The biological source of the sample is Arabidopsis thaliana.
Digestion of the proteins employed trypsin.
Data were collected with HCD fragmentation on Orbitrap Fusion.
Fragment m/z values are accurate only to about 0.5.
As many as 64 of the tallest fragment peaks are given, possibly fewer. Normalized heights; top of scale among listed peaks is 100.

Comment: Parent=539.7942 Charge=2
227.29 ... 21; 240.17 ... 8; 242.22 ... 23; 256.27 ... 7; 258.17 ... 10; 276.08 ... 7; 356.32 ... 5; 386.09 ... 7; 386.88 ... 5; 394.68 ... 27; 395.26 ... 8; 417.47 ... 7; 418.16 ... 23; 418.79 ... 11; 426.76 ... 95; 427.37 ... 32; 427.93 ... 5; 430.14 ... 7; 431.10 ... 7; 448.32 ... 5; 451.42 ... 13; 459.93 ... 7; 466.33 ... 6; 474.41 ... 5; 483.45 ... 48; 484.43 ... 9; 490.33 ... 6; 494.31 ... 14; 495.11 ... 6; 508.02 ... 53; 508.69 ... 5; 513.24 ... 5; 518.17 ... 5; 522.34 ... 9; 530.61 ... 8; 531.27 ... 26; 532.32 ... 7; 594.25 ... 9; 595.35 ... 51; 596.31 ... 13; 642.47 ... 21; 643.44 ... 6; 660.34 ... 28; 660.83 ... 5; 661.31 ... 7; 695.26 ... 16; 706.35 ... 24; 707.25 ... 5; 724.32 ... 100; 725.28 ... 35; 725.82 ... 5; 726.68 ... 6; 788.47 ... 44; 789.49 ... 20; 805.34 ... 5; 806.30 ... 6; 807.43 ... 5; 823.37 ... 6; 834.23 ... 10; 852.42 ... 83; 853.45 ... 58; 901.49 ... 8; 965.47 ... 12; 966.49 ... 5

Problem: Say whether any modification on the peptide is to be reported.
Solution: Affirmative: oxidation on M7.

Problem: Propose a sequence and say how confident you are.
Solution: LLKETAM(+15.99)EK
Reliability: 0.99
Competing matches: none

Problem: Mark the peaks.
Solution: y2 at 276.08, y4 at 494.31, y5 at 595.35, y6 at 724.32, y7 at 852.42, y7 2+ at 426.76, y8 at 965.47, y8 2+ at 483.45, b2 at 227.29, y2-H2O at 258.17, y6-H2O at 706.35, b4-H2O at 466.33, y4 M+1 at 495.11, y5 M+1 at 596.31, y6 M+1 at 725.28, y7 M+1 at 853.45, y8 M+1 at 966.49

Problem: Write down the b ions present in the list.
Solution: b2.

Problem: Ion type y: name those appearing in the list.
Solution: y2, y4, y5, y6, y7 and y8.

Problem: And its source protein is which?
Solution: TSA1-like protein (NAI2, Q9LSB4), residues 661 to 669; the same sequence is also encoded elsewhere (other genes: 2).